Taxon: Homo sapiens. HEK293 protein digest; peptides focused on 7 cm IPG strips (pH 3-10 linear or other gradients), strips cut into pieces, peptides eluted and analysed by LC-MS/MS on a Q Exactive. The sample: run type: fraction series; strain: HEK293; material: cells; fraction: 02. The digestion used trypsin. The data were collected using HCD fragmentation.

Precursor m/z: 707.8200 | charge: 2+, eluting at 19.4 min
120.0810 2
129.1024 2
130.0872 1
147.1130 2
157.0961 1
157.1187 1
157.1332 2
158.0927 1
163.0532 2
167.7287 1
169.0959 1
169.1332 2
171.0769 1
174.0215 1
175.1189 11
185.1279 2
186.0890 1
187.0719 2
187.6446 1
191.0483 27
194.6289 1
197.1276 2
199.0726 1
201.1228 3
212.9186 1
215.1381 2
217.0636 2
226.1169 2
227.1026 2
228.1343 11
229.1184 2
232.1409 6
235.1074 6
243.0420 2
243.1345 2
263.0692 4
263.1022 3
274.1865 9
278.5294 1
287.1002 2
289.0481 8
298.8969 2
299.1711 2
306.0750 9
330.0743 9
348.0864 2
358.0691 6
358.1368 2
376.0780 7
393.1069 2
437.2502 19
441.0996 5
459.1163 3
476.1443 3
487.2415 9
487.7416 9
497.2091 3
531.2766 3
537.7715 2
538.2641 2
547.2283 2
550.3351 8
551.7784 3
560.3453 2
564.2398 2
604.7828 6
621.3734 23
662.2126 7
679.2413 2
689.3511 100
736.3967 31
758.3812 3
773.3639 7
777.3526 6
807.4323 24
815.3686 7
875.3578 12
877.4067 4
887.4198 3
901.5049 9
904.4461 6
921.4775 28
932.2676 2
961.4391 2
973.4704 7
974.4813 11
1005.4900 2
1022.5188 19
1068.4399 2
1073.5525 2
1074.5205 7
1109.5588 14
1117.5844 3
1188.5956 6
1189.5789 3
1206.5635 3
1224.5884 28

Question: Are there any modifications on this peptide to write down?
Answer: Yes. Modification entry: carbamylation on the N-terminus and oxidation on M1.

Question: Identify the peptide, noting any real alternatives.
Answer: (carb)-M(ox)DSTNADALYVR
How sure: confident

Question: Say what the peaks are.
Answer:
157.13 internal AL-CO
158.09 y(1)-NH3
163.05 a(1)
175.12 y(1)
185.13 internal AL
186.09 internal NA
187.07 internal AD
191.05 b(1)
274.19 y(2)
306.08 b(2)
393.11 b(3)
437.25 y(3)
476.14 b(4)-H2O
550.34 y(4)
621.37 y(5)
662.21 b(6)-NH3
679.24 b(6)
736.40 y(6)
807.43 y(7)
904.45 y(8)-NH3
921.48 y(8)
1005.49 y(9)-NH3
1022.52 y(9)
1109.56 y(10)
1206.56 y(11)-H2O
1224.59 y(11)

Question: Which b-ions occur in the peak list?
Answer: b1, b2, b3 and b6.